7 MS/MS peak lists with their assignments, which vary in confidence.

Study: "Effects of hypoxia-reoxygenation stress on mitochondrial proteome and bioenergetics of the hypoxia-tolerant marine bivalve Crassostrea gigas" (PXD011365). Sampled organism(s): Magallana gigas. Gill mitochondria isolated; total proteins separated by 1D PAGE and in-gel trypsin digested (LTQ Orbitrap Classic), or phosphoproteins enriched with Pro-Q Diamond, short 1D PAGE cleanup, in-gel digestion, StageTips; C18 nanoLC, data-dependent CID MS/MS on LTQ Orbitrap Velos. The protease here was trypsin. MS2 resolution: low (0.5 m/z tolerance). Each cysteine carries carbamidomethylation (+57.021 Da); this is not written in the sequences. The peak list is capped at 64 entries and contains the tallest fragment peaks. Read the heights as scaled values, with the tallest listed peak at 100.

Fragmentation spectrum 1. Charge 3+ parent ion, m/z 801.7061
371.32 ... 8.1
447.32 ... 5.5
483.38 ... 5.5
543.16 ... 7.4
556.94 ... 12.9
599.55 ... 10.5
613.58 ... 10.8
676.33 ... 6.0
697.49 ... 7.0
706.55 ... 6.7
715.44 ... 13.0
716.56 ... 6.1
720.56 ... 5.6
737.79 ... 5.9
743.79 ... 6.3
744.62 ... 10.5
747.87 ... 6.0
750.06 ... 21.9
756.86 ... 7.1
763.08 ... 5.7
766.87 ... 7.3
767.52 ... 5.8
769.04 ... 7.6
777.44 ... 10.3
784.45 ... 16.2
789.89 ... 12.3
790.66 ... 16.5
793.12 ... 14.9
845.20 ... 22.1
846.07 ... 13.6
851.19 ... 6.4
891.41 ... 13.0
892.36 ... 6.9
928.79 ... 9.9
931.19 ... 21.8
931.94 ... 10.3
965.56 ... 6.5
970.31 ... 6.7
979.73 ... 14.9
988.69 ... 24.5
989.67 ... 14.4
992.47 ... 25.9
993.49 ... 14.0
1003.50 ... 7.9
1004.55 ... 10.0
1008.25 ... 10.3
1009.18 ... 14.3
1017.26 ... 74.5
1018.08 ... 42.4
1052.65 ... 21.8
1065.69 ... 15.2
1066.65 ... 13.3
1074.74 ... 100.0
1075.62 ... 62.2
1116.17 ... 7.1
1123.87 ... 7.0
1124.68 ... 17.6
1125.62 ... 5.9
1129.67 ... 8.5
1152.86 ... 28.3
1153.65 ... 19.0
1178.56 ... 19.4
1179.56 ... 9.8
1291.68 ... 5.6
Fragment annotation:
| m/z | ion |
|---|---|
| 371.32 | b4 |
| 447.32 | y3 |
| 483.38 | b10++ |
| 543.16 | b6 |
| 556.94 | b11++ |
| 613.58 | b12++ |
| 676.33 | y5 |
| 706.55 | b13++ |
| 715.44 | b8 |
| 716.56 | b8 13C |
| 747.87 | b14-H2O++ |
| 750.06 | y19+++ |
| 756.86 | b14++ |
| 777.44 | y6 |
| 845.20 | y13++ |
| 891.41 | y7 |
| 892.36 | y7 13C |
| 931.19 | y15++ |
| 965.56 | b10 |
| 988.69 | y16++ |
| 992.47 | y8 |
| 993.49 | y8 13C |
| 1017.26 | y17++ |
| 1065.69 | y18-H2O++ |
| 1074.74 | y18++ |
| 1152.86 | y20++ |
| 1178.56 | y9 |
| 1179.56 | y9 13C |
| 1291.68 | y10 |
Match: VGVDGN(deam)GDLHFLWTNTNDWNK
Confidence: good
PTMs: deamidation on N6; Matched intensity: 53%; Cleavages seen: 15 of 20

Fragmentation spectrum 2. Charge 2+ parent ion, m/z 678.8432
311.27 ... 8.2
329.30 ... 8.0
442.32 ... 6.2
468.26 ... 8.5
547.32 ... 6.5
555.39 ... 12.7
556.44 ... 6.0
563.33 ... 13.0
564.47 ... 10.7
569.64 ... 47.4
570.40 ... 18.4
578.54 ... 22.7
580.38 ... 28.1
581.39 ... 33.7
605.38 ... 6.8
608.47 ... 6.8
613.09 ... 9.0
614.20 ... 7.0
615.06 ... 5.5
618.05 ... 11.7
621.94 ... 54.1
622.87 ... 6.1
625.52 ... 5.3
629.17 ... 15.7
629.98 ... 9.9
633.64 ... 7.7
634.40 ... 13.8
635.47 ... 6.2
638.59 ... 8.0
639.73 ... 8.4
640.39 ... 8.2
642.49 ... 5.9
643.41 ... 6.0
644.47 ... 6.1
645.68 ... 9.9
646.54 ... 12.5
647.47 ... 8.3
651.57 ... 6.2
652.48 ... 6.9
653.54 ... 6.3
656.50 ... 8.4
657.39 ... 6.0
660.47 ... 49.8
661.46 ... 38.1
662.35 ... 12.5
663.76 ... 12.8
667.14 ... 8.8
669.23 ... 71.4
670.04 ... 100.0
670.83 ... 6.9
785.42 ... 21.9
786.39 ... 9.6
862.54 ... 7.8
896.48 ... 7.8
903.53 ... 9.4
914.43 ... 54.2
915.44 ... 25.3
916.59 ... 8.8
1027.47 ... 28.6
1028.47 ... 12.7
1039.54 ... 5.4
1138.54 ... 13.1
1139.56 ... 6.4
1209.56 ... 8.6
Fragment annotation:
| m/z | ion |
|---|---|
| 311.27 | b3-H2O |
| 329.30 | b3 |
| 442.32 | b4 |
| 555.39 | y5 |
| 556.44 | y5 13C |
| 569.64 | b10++ or y10-H2O++ |
| 578.54 | y10++ |
| 605.38 | b11++ |
| 621.94 | y11++ |
| 652.48 | y6-H2O |
| 669.23 | precursor-H2O++ |
| 785.42 | y7 |
| 786.39 | y7 13C |
| 896.48 | y8-H2O |
| 914.43 | y8 |
| 915.44 | y8 13C |
| 1027.47 | y9 |
| 1028.47 | y9 13C |
| 1039.54 | b9 |
| 1138.54 | b10 |
| 1139.56 | b10 13C |
| 1209.56 | b11 |
Match: ISQIEDDTHVAK picked at isotope +1
Confidence: firm
PTMs: none; Matched intensity: 43%; Cleavages seen: 9 of 11

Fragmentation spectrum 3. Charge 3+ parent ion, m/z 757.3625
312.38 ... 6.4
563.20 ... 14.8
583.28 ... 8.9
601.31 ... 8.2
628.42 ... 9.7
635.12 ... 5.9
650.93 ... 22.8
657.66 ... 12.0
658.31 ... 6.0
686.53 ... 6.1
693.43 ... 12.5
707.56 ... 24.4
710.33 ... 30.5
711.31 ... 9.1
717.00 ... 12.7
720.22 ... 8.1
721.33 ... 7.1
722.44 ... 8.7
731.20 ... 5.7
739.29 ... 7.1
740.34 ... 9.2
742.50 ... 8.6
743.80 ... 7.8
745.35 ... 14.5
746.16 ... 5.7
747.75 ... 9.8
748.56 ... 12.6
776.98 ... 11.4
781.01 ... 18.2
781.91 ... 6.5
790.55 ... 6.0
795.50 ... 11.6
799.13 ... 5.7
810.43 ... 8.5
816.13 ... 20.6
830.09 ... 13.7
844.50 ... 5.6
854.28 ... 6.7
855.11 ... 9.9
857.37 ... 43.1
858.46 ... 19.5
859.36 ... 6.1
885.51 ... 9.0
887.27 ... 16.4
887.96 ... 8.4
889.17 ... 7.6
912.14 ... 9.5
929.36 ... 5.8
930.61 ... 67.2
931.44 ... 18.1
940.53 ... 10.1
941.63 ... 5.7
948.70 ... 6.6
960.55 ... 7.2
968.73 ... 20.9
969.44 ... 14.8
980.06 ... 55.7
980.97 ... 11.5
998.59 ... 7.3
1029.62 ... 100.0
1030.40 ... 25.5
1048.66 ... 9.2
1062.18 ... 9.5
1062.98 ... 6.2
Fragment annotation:
| m/z | ion |
|---|---|
| 312.38 | b3 |
| 563.20 | y4 |
| 583.28 | b6 |
| 650.93 | b12++ |
| 707.56 | b13++ |
| 710.33 | y5 |
| 711.31 | y5 13C |
| 781.01 | b14++ |
| 844.50 | y13++ |
| 857.37 | y6 |
| 858.46 | y6 13C |
| 912.14 | b16++ |
| 930.61 | y15++ |
| 968.73 | b17++ |
| 969.44 | b9 |
| 980.06 | y16++ |
| 1029.62 | y17++ |
| 1048.66 | b18++ |
Match: LVVVN(deam)GDRDSDEIFFDICR
Confidence: fair

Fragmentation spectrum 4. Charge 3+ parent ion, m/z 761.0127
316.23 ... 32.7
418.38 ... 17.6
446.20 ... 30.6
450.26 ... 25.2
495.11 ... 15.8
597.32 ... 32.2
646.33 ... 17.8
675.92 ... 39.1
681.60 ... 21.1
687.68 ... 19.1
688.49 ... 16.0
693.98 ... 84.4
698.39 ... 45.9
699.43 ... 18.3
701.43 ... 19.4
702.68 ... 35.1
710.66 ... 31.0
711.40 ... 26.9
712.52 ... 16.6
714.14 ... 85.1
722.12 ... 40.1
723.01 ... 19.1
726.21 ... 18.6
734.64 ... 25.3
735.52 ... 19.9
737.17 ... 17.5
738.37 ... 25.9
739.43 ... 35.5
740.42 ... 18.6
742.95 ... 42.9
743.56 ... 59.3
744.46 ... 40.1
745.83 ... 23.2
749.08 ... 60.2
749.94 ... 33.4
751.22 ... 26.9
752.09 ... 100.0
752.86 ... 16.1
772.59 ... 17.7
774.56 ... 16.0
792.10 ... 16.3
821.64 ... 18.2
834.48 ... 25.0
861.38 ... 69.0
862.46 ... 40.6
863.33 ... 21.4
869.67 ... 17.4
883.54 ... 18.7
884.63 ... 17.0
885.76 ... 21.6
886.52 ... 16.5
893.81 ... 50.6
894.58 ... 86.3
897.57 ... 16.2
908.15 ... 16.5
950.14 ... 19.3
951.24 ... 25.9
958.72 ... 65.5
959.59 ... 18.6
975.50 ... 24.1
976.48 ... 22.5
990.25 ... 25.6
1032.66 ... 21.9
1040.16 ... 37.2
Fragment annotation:
| m/z | ion |
|---|---|
| 450.26 | y4 |
| 495.11 | b4 |
| 597.32 | y5 |
| 646.33 | b11++ |
| 693.98 | y17+++ |
| 698.39 | y6 |
| 699.43 | y6 13C |
| 710.66 | b12++ |
| 722.12 | y12++ |
| 738.37 | b6 |
| 772.59 | y13++ |
| 861.38 | y7 |
| 862.46 | y7 13C |
| 893.81 | y15++ |
| 958.72 | y16++ |
| 1040.16 | y17++ |
Match: SDYEN(deam)KTPLNQEYTFSSTR
Confidence: tentative
Lower-ranked matches: SDYENKTPLN(deam)QEYTFSSTR (speculative); SDYENKTPLNQ(deam)EYTFSSTR (speculative)
Too few site-determining ions to place the modification firmly.

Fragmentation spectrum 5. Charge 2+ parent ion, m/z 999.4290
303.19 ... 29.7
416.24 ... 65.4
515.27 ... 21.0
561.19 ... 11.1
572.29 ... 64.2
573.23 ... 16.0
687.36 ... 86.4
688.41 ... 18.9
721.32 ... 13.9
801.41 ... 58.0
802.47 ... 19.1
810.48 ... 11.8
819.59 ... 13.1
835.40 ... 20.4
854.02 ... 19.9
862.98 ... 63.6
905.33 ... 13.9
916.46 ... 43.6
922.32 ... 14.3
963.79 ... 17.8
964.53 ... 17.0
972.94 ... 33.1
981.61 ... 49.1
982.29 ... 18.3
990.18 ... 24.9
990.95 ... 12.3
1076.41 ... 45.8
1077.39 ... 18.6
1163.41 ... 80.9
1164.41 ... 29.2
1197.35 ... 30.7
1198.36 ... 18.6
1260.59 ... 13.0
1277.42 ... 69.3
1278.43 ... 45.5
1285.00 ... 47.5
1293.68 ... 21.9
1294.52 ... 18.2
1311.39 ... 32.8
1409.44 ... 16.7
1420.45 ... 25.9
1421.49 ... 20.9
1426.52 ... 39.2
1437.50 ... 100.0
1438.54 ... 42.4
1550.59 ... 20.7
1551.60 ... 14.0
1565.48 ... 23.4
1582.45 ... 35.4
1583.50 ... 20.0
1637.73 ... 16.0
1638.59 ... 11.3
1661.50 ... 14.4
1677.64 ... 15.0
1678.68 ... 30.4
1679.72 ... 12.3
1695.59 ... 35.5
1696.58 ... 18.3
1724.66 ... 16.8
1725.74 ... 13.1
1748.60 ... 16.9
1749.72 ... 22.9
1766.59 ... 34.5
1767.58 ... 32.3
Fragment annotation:
| m/z | ion |
|---|---|
| 303.19 | y3 |
| 416.24 | y4 |
| 515.27 | y5 |
| 561.19 | b5 |
| 572.29 | y6 |
| 573.23 | y6 13C |
| 687.36 | y7 |
| 688.41 | y7 13C |
| 721.32 | b6 |
| 801.41 | y8 |
| 802.47 | y8 13C |
| 810.48 | y15-H2O++ |
| 819.59 | y15++ |
| 835.40 | b7 |
| 854.02 | y16-H2O++ |
| 862.98 | y16++ |
| 905.33 | b8-NH3 |
| 916.46 | y9 |
| 922.32 | b8 |
| 990.18 | precursor-H2O++ |
| 1076.41 | y10 |
| 1077.39 | y10 13C |
| 1163.41 | y11 |
| 1164.41 | y11 13C |
| 1197.35 | b10 |
| 1198.36 | b10 13C |
| 1277.42 | y12 |
| 1278.43 | y12 13C |
| 1311.39 | b11 |
| 1409.44 | b12-NH3 |
| 1420.45 | y13-NH3 |
| 1421.49 | y13-NH3 13C |
| 1426.52 | b12 |
| 1437.50 | y13 |
| 1438.54 | y13 13C |
| 1550.59 | y14 |
| 1551.60 | y14 13C |
| 1565.48 | b14-NH3 |
| 1582.45 | b14 |
| 1583.50 | b14 13C |
| 1637.73 | y15 |
| 1638.59 | y15 13C |
| 1677.64 | b15-H2O |
| 1695.59 | b15 |
| 1696.58 | b15 13C |
| 1724.66 | y16 |
| 1725.74 | y16 13C |
| 1748.60 | b16-H2O |
| 1749.72 | b16-NH3 |
| 1766.59 | b16 |
| 1767.58 | b16 13C |
Match: CLSSLCNSCDNN(deam)GVLAGR
Confidence: firm
PTMs: deamidation on N12; Matched intensity: 84%; Cleavages seen: 15 of 17

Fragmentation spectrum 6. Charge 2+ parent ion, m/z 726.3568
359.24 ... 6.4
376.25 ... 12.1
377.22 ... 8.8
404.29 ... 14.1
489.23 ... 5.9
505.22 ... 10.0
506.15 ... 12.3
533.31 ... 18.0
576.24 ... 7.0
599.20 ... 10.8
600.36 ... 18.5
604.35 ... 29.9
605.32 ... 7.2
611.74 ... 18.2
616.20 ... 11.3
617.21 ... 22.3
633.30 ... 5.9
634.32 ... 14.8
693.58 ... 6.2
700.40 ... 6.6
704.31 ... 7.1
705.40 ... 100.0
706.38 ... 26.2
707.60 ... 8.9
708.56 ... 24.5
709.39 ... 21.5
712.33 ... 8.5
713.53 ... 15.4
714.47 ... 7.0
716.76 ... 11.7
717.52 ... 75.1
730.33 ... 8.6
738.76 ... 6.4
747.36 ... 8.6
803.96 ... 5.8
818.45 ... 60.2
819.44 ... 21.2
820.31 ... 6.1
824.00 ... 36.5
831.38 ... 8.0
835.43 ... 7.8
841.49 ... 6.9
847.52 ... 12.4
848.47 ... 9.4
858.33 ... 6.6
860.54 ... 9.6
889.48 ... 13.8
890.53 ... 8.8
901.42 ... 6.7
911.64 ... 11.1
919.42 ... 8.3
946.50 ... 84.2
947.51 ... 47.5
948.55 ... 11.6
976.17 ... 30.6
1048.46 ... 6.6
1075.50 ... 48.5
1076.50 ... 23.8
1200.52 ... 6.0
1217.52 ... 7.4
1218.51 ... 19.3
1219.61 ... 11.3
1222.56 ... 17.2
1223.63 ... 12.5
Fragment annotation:
| m/z | ion |
|---|---|
| 359.24 | b3-H2O |
| 404.29 | y4 |
| 489.23 | b4-NH3 |
| 506.15 | b4 |
| 533.31 | y5 |
| 604.35 | y6 |
| 605.32 | y6 13C |
| 611.74 | y12++ |
| 616.20 | b6-H2O |
| 617.21 | b6-NH3 |
| 634.32 | b6 |
| 705.40 | y7 |
| 706.38 | y7 13C |
| 717.52 | precursor-H2O++ |
| 730.33 | b7-NH3 |
| 747.36 | b7 |
| 818.45 | y8 |
| 819.44 | y8 13C |
| 831.38 | b8-NH3 |
| 889.48 | y9 |
| 890.53 | y9 13C |
| 901.42 | b9-H2O |
| 919.42 | b9 |
| 946.50 | y10 |
| 947.51 | y10 13C |
| 1048.46 | b10 |
| 1075.50 | y11 |
| 1076.50 | y11 13C |
| 1200.52 | b12-H2O |
| 1218.51 | b12 |
| 1219.61 | b12 13C |
| 1222.56 | y12 |
| 1223.63 | y12 13C |
Match: NN(deam)FEGAITAEAVSK
Confidence: fair
Lower-ranked matches: N(deam)NFEGAITAEAVSK (speculative)
Too few site-determining ions to place the modification firmly.

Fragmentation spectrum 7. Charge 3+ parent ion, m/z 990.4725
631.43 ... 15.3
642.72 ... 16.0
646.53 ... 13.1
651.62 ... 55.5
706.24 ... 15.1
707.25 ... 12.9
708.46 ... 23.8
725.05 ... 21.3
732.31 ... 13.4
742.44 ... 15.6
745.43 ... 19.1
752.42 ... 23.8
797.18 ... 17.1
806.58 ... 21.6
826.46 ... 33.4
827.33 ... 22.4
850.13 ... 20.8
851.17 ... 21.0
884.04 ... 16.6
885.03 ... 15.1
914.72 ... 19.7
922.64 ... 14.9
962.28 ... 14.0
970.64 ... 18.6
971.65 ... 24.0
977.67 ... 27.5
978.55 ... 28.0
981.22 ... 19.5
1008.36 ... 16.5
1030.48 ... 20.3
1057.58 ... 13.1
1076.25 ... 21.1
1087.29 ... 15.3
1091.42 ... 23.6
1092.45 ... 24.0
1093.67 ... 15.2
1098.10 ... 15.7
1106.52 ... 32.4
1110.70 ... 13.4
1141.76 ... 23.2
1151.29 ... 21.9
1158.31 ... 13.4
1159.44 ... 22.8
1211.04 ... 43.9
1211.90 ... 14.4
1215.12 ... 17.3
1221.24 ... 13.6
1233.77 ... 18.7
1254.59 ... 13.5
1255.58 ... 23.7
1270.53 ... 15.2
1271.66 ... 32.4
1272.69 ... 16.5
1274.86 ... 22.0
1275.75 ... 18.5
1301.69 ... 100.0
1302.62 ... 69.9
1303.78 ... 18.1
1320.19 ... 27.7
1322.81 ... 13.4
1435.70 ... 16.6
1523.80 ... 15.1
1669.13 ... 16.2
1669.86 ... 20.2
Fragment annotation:
| m/z | ion |
|---|---|
| 631.43 | y6 |
| 651.62 | y12++ |
| 725.05 | y13++ |
| 732.31 | y7 |
| 742.44 | b7-NH3 |
| 752.42 | b14-H2O++ |
| 850.13 | y15++ |
| 970.64 | y17++ |
| 1030.48 | b10 |
| 1091.42 | y10 |
| 1106.52 | y20++ |
| 1110.70 | b20-H2O++ |
| 1141.76 | y21++ |
| 1254.59 | b12-NH3 |
| 1271.66 | b12 |
| 1272.69 | b12 13C |
| 1301.69 | y12 |
| 1302.62 | y12 13C |
Match: IMNELSAN(deam)GVQIYSFPIDDETVAEANK
Confidence: fair
Lower-ranked matches: IMN(deam)ELSANGVQIYSFPIDDETVAEANK (speculative)
Too few site-determining ions to place the modification firmly.